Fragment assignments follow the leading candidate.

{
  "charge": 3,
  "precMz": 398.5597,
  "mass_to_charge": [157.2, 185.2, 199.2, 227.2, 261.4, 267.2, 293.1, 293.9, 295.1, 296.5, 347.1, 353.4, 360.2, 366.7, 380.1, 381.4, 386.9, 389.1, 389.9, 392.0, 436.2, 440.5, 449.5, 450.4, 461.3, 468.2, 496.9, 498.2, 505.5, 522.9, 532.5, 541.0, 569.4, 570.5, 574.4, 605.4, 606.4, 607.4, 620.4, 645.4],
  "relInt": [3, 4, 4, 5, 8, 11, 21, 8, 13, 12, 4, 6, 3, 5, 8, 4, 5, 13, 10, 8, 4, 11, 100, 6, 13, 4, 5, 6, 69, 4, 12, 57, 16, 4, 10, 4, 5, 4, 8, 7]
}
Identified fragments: 347.1 y3+ +AEK, 461.3 y4+ +N, 574.4 y5+ +I, 645.4 y6+ +A, 505.5 y9++ +NHL, 541.0 y10++ +A, 185.2 b2+ +LA, 436.2 b4+ +NH, 620.4 b6+ +LA, 157.2 a2+
Top candidate: LANHLAINAEK
ID confidence: very strong, 99%
PTMs: none
Error: +0.7 ppm
Cleavages seen: 7 of 10
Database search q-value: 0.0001
Precursor neutral mass: 1192.657 Da

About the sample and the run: Organisms in this study: Bathymodiolus thermophilus and Bathymodiolus azoricus. Recorded for this sample: material: gill tissue. Proteolytic enzyme: trypsin. Fragments were measured at unit resolution, so match them within 0.5 m/z.